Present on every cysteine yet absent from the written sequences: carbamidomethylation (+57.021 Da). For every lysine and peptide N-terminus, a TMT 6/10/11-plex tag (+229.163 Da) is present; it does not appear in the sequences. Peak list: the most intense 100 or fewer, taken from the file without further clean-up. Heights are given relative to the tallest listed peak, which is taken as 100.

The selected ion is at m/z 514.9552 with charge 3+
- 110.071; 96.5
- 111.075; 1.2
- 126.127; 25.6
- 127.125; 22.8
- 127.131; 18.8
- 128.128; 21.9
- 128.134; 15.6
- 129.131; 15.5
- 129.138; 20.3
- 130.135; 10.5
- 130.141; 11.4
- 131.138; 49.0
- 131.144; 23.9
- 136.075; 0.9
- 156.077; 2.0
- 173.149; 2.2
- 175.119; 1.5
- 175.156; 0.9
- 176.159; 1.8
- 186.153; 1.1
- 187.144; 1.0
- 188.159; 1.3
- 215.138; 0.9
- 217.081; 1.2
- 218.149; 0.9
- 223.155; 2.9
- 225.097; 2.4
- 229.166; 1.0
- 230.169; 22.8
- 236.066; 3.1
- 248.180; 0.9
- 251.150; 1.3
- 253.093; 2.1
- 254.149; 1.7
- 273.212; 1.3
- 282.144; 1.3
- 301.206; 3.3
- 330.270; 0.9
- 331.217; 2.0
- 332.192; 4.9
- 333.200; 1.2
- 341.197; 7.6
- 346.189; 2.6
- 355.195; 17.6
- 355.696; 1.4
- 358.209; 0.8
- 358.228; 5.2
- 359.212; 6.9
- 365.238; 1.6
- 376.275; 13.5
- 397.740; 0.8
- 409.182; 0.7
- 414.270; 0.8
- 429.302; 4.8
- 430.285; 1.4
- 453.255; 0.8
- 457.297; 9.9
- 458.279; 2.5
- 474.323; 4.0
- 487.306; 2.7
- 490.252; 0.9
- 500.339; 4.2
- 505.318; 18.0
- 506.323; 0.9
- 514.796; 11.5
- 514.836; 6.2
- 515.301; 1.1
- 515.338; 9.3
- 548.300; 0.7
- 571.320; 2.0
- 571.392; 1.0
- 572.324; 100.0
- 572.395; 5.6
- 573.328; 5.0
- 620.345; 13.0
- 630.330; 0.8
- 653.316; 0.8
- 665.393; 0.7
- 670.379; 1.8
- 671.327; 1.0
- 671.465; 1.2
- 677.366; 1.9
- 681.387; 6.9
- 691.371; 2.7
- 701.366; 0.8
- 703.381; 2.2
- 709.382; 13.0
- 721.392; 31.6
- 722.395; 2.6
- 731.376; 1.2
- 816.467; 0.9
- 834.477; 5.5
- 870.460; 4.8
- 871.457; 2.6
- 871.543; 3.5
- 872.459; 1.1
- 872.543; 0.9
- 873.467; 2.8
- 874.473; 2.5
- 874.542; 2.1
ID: AGVDHITN(+0.98)EK (very strong, 99%)
Modifications: deamidation on N8; Chemical formula: C61[13C]8H113N15[15N]2O22; Intensity explained: 83%; Bond coverage: 9 of 9; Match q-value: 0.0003
Identified fragments: 572.324 [b4] | 110.071 [imm H] | 131.138 [reporter ion] | 721.392 [y4] | 126.127 [reporter ion] | 131.144 [reporter ion] | 127.125 [reporter ion] | 230.169 [intact tag] | 128.128 [reporter ion] | 129.138 [reporter ion] | 127.131 [reporter ion] | 505.318 [y2] | 355.195 [b5^2] | 128.134 [reporter ion] | 129.131 [reporter ion] | 376.275 [y1] | 620.345 [y3] | 709.382 [b5] | 130.141 [reporter ion] | 130.135 [reporter ion] | 457.297 [b3] | 681.387 [a5] | 834.477 [y5] | 358.228 [b2] | 573.328 [b4 iso1] | 429.302 [a3] | 301.206 [b1] | 223.155 [int. HI-28] | 691.371 [b5-18] | 487.306 [y2-18] | 346.189 [b5-18^2] | 722.395 [y4 iso1] | 225.097 [int. DH-28] | 703.381 [y4-18] | 253.093 [int. DH] | 355.696 [b5^2 iso1] | 251.150 [int. HI] | 273.212 [a1] | 217.081 [int. TN(+0.98)] | 111.075 [imm H iso1] | 187.144 [int. IT-28] | 506.323 [y2 iso1] | 816.467 [y5-18] | 215.138 [int. IT] | 453.255 [b7-18^2] | 409.182 [int. GVDH]

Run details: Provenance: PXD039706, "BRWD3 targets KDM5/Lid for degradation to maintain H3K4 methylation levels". The sample under study is from Drosophila melanogaster. 18-24 h embryos lysed in NP40 buffer; anti-HA magnetic bead IP; methanol/chloroform precipitation, trypsin digestion, TMT10plex labelling, pooled; MudPIT (C18/SCX) nanoLC-MS/MS with data-dependent HCD on Orbitrap. Conditions of this sample: material: embryos; time: 18-24 h after egg laying; extract: anti-HA immunoprecipitation; mixed conditions: BRWD3-HA IP and Oregon-R control IP, 3 replicates each. Digestion enzyme: trypsin. Fragmentation: HCD; instrument: Orbitrap Fusion.